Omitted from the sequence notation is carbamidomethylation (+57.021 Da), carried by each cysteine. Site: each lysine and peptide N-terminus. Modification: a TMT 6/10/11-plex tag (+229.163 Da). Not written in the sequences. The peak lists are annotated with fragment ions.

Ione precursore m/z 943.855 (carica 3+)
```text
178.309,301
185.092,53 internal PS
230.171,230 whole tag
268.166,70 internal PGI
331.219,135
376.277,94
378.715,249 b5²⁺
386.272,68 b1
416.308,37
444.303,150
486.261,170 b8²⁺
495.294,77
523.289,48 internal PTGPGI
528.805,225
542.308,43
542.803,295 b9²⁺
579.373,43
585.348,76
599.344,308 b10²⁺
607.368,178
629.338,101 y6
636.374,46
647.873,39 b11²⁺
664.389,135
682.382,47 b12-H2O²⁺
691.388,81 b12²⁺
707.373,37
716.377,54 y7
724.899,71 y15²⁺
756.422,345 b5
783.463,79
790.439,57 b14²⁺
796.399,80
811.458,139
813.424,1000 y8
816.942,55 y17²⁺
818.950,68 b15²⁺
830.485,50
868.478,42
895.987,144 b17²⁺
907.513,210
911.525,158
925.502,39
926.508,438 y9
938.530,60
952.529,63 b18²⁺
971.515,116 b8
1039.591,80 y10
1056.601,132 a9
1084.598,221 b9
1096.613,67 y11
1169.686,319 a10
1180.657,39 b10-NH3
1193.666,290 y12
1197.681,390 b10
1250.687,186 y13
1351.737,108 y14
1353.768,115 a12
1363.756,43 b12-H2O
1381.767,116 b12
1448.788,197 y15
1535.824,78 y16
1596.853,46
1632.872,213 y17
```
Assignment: RPSAN(deam)GTGILPSPTGPGILPSPAQGTR
Probability: 50%
Alternatives: RPSAN(deam)GTGLLPSPTGPGILPSPAQGTR [50%]
Neutral mass: 2828.543 Da

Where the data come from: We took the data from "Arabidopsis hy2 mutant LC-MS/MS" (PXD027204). Sample from Arabidopsis thaliana. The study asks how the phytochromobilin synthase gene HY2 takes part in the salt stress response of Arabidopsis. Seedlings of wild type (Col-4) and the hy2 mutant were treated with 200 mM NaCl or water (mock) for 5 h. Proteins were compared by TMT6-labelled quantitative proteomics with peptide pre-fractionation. Sample details: strain: Col-4; material: seedlings; genotype: wild type; medium: half-strength Murashige and Skoog, 1% sucrose, agar; fraction: 5. Proteins were proteolysed with trypsin. The fragmentation method was HCD, and the measurements were made on Orbitrap Fusion Lumos.